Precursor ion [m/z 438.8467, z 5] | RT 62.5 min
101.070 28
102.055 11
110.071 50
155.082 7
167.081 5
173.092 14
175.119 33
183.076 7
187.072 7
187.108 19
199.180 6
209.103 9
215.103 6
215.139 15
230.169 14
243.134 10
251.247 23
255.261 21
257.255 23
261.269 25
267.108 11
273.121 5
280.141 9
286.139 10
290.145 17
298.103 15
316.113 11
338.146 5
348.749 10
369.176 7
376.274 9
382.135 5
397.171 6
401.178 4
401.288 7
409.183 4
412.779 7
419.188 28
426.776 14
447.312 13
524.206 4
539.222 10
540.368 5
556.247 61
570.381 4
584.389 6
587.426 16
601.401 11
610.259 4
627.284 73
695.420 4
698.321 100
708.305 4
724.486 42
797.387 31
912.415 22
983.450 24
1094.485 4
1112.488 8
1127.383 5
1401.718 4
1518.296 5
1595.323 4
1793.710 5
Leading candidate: (tmt)-K(tmt)HQLLEADVAAHEDR (99%)
Modified residues: a TMT 6/10/11-plex tag on the N-terminus and a TMT 6/10/11-plex tag on K1; Error: +0.6 ppm; Bond coverage: 13 of 14; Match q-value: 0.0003; From protein: Spectrin alpha (MGAL_10B045158, A0A8B6D810); Protein positions: 1656-1670; Species: Mytilus galloprovincialis; Order not fixed by the main ion series: none
Fragment annotation: 698.321 -> y6, 627.284 -> y5, 556.247 -> y4, 110.071 -> H immonium, 724.486 -> b2, 175.119 -> y1, 797.387 -> y7, 419.188 -> y3, 101.070 -> Q immonium, 983.450 -> y9, 912.415 -> y8, 187.108 -> DV-CO internal, 290.145 -> y2, 587.426 -> b1, 298.103 -> EAD-H2O internal, 215.139 -> LE-CO internal, 426.776 -> b3++, 230.169 -> cleaved tag, 102.055 -> E immonium, 267.108 -> HE internal, 316.113 -> EAD internal, 243.134 -> LE internal, 286.139 -> ADV internal, 539.222 -> y4-NH3, 209.103 -> AH internal, 280.141 -> AAH internal, 1112.488 -> y10, 187.072 -> AD internal, 215.103 -> DV internal, 273.121 -> y2-NH3, 382.135 -> HED internal, 338.146 -> AHE internal, 610.259 -> y5-NH3, 409.183 -> AAHE internal, 1094.485 -> y10-H2O, 401.178 -> y3-H2O

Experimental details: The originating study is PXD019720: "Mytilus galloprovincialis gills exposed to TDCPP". This one is from Mytilus galloprovincialis. The sample: run type: fraction series; material: gills; mixed conditions: control, solvent control (acetone) and TDCPP 10 µg/L at 7 and 28 days; extract: high pH reversed-phase peptide fraction; fraction: fraction 4. Proteins were proteolysed with trypsin. Recorded on LTQ Orbitrap Elite.